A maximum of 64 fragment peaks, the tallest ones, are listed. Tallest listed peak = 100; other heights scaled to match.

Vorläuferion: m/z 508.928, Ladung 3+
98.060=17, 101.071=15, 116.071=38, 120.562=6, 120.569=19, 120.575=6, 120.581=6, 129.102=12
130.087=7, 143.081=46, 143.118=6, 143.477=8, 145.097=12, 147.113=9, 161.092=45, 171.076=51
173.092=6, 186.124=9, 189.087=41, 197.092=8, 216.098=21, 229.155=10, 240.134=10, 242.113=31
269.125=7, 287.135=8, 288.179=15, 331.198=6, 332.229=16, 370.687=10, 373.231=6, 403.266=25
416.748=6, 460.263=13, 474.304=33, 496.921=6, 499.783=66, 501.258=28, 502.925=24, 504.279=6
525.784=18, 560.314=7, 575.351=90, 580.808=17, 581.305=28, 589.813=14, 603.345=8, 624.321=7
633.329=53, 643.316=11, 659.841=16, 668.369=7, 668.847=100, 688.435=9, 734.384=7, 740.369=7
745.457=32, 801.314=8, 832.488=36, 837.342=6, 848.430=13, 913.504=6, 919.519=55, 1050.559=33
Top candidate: STASQMSSGITAAK(cam)K
Assignment confidence: 90%
Alternatives: none
Mods: carbamidomethylation on K14
Molecular formula: C61H109N19O24S
Calculated monoisotopic mass: 1523.7614 Da
Share of listed intensity explained: 74%
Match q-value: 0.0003
From protein: Mitotic chromosome and X-chromosome-associated protein mix-1 (mix-1, Q09591)
Protein positions: 406-420
Organism: Caenorhabditis elegans
Measured neutral mass: 1523.762 Da
Peak annotations:
101.071	immonium Q
129.102	y1-H2O
130.087	y1-NH3
143.081	AA internal
145.097	TA-CO internal
147.113	y1
161.092	a2
171.076	b2-H2O
173.092	TA internal
189.087	b2
216.098	SQ internal
242.113	b3-H2O
269.125	ASQ-H2O internal
287.135	ASQ internal
288.179	y5²⁺
332.229	y2
373.231	y7²⁺
403.266	y3
416.748	y8²⁺
460.263	y9²⁺
474.304	y4
502.925	precursor-H2O³⁺
525.784	y10²⁺
575.351	y5
580.808	y11-H2O²⁺
581.305	y11-NH3²⁺
589.813	y11²⁺
624.321	y12-H2O²⁺
633.329	y12²⁺
659.841	y13-H2O²⁺
668.847	y13²⁺
688.435	y6
745.457	y7
832.488	y8
837.342	b9
919.519	y9
1050.559	y10

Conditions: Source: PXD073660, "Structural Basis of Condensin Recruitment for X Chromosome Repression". The sample comes from Caenorhabditis elegans. The study asks how the C. elegans dosage compensation condensin IDC is recruited to the X chromosomes and identifies SDC-3 as an adaptor binding the DPY-27 elbow. Purified recombinant condensin IDC subcomplexes and SDC-3 fragments were cross-linked with BS3 and analysed by cross-linking mass spectrometry to support cryo-EM structural modelling. The proteins underwent trypsin digestion. Run on Orbitrap Ascend.